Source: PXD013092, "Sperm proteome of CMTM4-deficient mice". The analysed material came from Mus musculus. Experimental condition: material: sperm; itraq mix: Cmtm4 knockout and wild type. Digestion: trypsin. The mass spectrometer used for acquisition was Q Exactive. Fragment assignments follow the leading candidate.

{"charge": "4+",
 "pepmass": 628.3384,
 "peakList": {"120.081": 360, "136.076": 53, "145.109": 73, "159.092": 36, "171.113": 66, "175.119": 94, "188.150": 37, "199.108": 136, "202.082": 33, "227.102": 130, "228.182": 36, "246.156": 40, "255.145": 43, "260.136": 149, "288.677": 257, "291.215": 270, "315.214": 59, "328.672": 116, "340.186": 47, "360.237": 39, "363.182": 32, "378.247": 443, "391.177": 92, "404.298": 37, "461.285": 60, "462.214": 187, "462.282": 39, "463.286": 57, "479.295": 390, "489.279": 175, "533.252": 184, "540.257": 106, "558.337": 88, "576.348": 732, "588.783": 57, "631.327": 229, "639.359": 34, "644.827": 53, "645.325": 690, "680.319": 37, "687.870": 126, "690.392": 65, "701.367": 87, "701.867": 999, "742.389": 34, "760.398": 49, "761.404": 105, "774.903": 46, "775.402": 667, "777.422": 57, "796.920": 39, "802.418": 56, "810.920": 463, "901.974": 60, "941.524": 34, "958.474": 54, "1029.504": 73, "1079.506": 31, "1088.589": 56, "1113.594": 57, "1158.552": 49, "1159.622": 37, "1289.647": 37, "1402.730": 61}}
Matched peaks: 291.22 y1, 378.25 y2, 479.30 y3, 576.35 y4, 288.68 y4++, 690.39 y5, 777.42 y6, 260.14 b1, 391.18 b2, 462.21 b3, 533.25 b4, 680.32 b5, 1079.51 b8, 540.26 b8++, 588.78 b9++, 1289.65 b10, 645.33 b10++, 1402.73 b11, 701.87 b11++, 775.40 b12++, 810.92 b13++, 360.24 y2-H2O, 461.29 y3-H2O, 558.34 y4-H2O, 760.40 y6-NH3, 1158.55 b9-H2O, 901.97 b15-H2O++, 363.18 a2, 171.11 internal-PT-CO, 199.11 internal-PT, 202.08 internal-SN, 120.08 immonium F, 145.11 cleaved tag
Best match: (+144.10)-DMAAFNERPIIFALSNPTSK(+144.10)
Match confidence: 99%
Runners-up: none in contention
Monoisotopic mass: 2509.3243 Da
Mass error: +0.1 ppm
Intensity explained: 77%
Bonds covered: 17 of 19
Protein match: NADP-dependent malic enzyme (Me1, P06801)
Residues: 393-412
Species: Mus musculus
Precursor neutral mass: 2509.324 Da